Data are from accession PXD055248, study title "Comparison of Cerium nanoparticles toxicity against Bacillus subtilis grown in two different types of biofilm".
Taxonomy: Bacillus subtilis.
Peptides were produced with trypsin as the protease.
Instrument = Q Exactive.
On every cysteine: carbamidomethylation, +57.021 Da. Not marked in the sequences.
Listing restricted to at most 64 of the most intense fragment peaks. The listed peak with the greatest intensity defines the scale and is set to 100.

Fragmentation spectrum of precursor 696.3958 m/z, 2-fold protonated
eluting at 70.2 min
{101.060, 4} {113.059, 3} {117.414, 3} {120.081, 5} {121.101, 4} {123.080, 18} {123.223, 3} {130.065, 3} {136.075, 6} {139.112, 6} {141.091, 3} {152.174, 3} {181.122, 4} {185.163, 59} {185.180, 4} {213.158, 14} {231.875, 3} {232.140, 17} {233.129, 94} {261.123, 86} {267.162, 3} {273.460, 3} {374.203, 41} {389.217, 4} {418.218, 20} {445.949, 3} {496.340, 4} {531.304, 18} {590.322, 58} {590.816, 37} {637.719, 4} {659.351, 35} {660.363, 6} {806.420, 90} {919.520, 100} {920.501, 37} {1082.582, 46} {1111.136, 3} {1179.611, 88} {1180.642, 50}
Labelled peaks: 919.520 = y7, 233.129 = int(PY-CO), 806.420 = y6, 1179.611 = y9, 261.123 = int(PY), 185.163 = a2, 590.322 = y9++, 1082.582 = y8, 374.203 = int(LPY), 659.351 = y5, 418.218 = y3, 531.304 = y4, 232.140 = y2, 213.158 = b2, 136.075 = imm. Y, 120.081 = imm. F, 389.217 = int(LFQ)
Candidates, best first: {"VLPYLFQLWGR": "secure"}
Calculated mass: 1390.7761 Da
Protein match: Stage V sporulation protein R (spoVR, P37875)